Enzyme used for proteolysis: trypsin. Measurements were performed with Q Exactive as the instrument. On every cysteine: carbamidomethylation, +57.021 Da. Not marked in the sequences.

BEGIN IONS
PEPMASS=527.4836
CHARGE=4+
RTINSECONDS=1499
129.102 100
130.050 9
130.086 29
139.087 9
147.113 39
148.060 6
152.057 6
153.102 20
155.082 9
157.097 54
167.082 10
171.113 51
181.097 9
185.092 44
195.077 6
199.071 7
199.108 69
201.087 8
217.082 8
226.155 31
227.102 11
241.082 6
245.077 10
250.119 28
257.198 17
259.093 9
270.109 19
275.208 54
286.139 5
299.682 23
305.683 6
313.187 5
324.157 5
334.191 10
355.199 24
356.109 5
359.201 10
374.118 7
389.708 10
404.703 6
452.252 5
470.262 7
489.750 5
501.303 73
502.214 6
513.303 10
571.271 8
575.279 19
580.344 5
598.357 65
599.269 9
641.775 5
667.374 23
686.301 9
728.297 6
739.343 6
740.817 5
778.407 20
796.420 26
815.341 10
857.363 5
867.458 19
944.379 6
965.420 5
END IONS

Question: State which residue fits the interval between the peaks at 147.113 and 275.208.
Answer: A gap of 128.095 fits lysine (K), residue mass 128.095.

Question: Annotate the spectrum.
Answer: y1 at 147.113; y2 at 275.208; y4 at 501.303; y5 at 598.357; y5++ at 299.682; b2 at 199.108; b3 at 286.139; y1-H2O at 129.102; y1-NH3 at 130.086; y2-H2O at 257.198; y5-H2O at 580.344; y6-H3PO4 at 667.374; y6-H3PO4++ at 334.191; y7-H3PO4 at 796.420; y8-H3PO4 at 867.458; b2-H2O at 181.097; a2 at 171.113; internal-PS-CO at 157.097; internal-PS-H2O at 167.082; internal-PS at 185.092; internal-EA at 201.087; internal-ED-CO at 217.082; internal-PK at 226.155; internal-PE at 227.102; internal-EE-H2O at 241.082; internal-ED at 245.077; internal-EE at 259.093; internal-SPK at 313.187; internal-PPE at 324.157; internal-PKE at 355.199; internal-EED-H2O at 356.109; internal-EED at 374.118; internal-PPEK at 452.252; internal-KEED at 502.214; internal-PKEED at 599.269

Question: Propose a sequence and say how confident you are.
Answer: TPSPKEEDEEAES[Phospho]PPEKK (confidence 0.99)